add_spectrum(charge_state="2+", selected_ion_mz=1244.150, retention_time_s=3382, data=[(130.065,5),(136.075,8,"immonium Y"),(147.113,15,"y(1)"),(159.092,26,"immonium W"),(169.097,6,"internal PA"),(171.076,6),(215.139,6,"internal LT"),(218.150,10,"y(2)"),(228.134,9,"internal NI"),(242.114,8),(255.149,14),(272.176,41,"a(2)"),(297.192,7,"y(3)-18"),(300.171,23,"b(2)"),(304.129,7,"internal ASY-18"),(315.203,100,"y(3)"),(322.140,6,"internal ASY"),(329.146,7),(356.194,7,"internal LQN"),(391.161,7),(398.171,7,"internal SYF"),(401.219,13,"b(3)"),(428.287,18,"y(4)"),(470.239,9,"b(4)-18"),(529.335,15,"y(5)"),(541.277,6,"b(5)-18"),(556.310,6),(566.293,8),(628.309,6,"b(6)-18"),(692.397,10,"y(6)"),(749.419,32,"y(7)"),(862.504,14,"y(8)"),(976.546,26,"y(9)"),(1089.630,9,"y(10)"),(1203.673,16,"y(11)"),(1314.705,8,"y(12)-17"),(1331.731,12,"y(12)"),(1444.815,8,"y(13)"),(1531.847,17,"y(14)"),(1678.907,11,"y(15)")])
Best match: WLTSASYFSLQNINLGYTLPAK
Confidence: 0.99
Lower-ranked matches: nothing close
Calculated mass: 2486.2846 Da | Intensity explained: 89% | Backbone bonds with an ion: 17 of 21 | Protein's organism: Prevotella intermedia | Precursor neutral mass: 2486.285 Da | Residues whose order the peaks leave open: W1-L2, S4-Y7

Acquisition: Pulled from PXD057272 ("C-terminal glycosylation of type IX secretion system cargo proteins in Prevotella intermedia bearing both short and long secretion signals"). The analysed material came from Prevotella intermedia ATCC 25611 = DSM 20706. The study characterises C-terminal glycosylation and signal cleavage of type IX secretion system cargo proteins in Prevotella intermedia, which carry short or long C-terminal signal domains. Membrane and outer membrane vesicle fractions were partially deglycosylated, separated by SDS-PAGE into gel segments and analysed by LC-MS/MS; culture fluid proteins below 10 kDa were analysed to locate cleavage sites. Proteolysis was carried out with trypsin. Data acquired on Orbitrap Fusion Lumos.